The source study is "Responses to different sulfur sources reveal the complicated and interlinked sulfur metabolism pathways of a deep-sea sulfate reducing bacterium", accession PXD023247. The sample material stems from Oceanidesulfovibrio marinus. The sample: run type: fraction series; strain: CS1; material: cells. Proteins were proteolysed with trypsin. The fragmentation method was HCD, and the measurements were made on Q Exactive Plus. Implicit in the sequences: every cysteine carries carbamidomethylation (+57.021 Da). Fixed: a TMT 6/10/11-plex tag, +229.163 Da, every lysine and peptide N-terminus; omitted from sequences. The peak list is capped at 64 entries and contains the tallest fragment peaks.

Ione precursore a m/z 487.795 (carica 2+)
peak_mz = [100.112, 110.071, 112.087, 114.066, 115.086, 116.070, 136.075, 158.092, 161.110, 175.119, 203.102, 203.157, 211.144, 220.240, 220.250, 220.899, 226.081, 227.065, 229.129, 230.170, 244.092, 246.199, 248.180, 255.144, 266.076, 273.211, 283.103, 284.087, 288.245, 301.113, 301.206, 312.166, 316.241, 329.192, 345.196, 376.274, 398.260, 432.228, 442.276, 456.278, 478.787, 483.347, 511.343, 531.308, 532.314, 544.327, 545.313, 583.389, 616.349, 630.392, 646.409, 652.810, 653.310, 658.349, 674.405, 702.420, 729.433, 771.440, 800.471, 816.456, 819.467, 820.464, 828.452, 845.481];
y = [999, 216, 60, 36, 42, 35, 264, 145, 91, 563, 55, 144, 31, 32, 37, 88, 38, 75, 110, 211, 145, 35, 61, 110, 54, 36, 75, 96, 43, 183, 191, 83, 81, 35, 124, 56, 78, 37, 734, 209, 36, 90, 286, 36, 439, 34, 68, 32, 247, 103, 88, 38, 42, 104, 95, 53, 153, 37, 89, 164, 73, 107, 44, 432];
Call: DSLALAR (prob. 0.99)
Bond coverage: 6 of 6
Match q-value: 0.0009
Observed mass: 973.575 Da
Annotation: 175.12 (y(1)); 630.39 (y(6)); 345.20 (b(1)); 432.23 (b(2)); 545.31 (b(3)); 616.35 (b(4)); 729.43 (b(5)); 800.47 (b(6)); 158.09 (y(1)-17); 229.13 (y(2)-17); 478.79 (precursor-18^2); 112.09 (imm R-17); 230.17 (whole tag)